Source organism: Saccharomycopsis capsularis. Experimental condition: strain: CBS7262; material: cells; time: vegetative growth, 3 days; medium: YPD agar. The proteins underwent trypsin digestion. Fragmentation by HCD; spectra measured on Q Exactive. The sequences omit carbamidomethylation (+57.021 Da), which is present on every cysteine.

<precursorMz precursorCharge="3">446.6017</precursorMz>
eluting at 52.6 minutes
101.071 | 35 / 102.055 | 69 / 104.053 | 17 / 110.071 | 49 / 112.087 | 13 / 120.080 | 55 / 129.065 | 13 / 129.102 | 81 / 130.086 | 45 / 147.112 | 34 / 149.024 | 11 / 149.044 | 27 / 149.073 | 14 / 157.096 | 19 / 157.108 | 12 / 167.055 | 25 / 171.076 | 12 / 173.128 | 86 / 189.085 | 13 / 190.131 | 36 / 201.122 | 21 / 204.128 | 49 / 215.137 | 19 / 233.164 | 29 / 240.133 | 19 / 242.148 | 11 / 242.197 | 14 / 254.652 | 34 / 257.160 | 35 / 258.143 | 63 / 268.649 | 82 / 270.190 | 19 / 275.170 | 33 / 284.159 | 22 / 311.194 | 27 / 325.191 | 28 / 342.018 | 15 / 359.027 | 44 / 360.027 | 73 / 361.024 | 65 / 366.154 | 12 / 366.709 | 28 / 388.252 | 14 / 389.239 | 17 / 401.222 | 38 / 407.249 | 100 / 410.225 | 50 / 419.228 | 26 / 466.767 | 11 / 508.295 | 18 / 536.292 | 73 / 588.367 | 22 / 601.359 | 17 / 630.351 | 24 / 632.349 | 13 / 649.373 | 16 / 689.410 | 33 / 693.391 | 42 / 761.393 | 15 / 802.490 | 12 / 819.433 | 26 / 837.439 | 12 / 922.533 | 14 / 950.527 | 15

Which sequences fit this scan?
- RIHELTSLIQK [high, 99%]

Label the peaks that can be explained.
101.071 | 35 [imm Q] / 102.055 | 69 [imm E] / 104.053 | 17 [unassigned] / 110.071 | 49 [imm H] / 112.087 | 13 [imm R-NH3] / 120.080 | 55 [unassigned] / 129.065 | 13 [unassigned] / 129.102 | 81 [y1-H2O] / 130.086 | 45 [y1-NH3] / 147.112 | 34 [y1] / 149.024 | 11 [unassigned] / 149.044 | 27 [unassigned] / 149.073 | 14 [unassigned] / 157.096 | 19 [unassigned] / 157.108 | 12 [unassigned] / 167.055 | 25 [unassigned] / 171.076 | 12 [internal TS-H2O] / 173.128 | 86 [internal SL-CO] / 189.085 | 13 [internal TS] / 190.131 | 36 [unassigned] / 201.122 | 21 [internal SL] / 204.128 | 49 [b3^2] / 215.137 | 19 [internal LT] / 233.164 | 29 [unassigned] / 240.133 | 19 [unassigned] / 242.148 | 11 [internal IQ] / 242.197 | 14 [a2] / 254.652 | 34 [unassigned] / 257.160 | 35 [y2-H2O] / 258.143 | 63 [y2-NH3] / 268.649 | 82 [b4^2] / 270.190 | 19 [b2] / 275.170 | 33 [y2] / 284.159 | 22 [unassigned] / 311.194 | 27 [unassigned] / 325.191 | 28 [b5^2] / 342.018 | 15 [unassigned] / 359.027 | 44 [unassigned] / 360.027 | 73 [unassigned] / 361.024 | 65 [unassigned] / 366.154 | 12 [unassigned] / 366.709 | 28 [b6-H2O^2] / 388.252 | 14 [y3] / 389.239 | 17 [b3-H2O] / 401.222 | 38 [unassigned] / 407.249 | 100 [b3] / 410.225 | 50 [b7-H2O^2] / 419.228 | 26 [b7^2] / 466.767 | 11 [b8-H2O^2] / 508.295 | 18 [a4] / 536.292 | 73 [b4] / 588.367 | 22 [y5] / 601.359 | 17 [unassigned] / 630.351 | 24 [unassigned] / 632.349 | 13 [b5-NH3] / 649.373 | 16 [b5] / 689.410 | 33 [y6] / 693.391 | 42 [unassigned] / 761.393 | 15 [unassigned] / 802.490 | 12 [y7] / 819.433 | 26 [b7-H2O] / 837.439 | 12 [unassigned] / 922.533 | 14 [unassigned] / 950.527 | 15 [b8]

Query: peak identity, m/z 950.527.
The annotation at m/z 950.527 is b8, which stands for the first 8 residues (RIHELTSL), charge 1+.

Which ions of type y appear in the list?
y1, y2, y3, y5, y6 and y7.